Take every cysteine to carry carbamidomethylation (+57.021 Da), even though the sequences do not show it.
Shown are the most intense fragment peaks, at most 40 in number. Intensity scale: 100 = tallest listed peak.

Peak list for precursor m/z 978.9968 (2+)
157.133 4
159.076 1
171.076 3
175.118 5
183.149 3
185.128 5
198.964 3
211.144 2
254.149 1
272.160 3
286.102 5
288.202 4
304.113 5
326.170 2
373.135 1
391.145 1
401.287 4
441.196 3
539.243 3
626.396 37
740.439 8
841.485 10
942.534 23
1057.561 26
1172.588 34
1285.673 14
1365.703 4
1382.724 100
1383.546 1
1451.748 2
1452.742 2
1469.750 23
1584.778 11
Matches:
1. LASTDSPLDDTTNPQLIR | secure
PTMs: none; Formula: C82H137N23O32; Precursor error: -0.5 ppm; Cleavages seen: 15 of 17; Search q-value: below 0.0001; Observed mass: 1955.979 Da
Annotation:
y(1) +R: 175.118
y(2) +I: 288.202
y(3) +L: 401.287
y(5) +PQ: 626.396
y(6) +N: 740.439
y(7) +T: 841.485
y(8) +T: 942.534
y(9) +D: 1057.561
y(10) +D: 1172.588
y(11) +L: 1285.673
y(12) +P: 1382.724
y(13) +S: 1469.750
y(14) +D: 1584.778
b(2) +LA: 185.128
b(3) +S: 272.160
y(12)-NH3: 1365.703
y(13)-H2O: 1451.748
b(3)-H2O: 254.149
a(2): 157.133
internal AS: 159.076
internal PL-CO: 183.149
internal PL: 211.144
internal STD-H2O: 286.102
internal STD: 304.113
internal PLD: 326.170
internal STDS: 391.145
internal PLDD: 441.196
y(13)-H2O 13C: 1452.742

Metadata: Sample organism: Schistosoma mansoni. Experimental condition: material: esophageal fragment of adult worm; time: adult, 45 days after mouse infection. The peptides result from digestion with trypsin. Spectrometer: Q Exactive HF.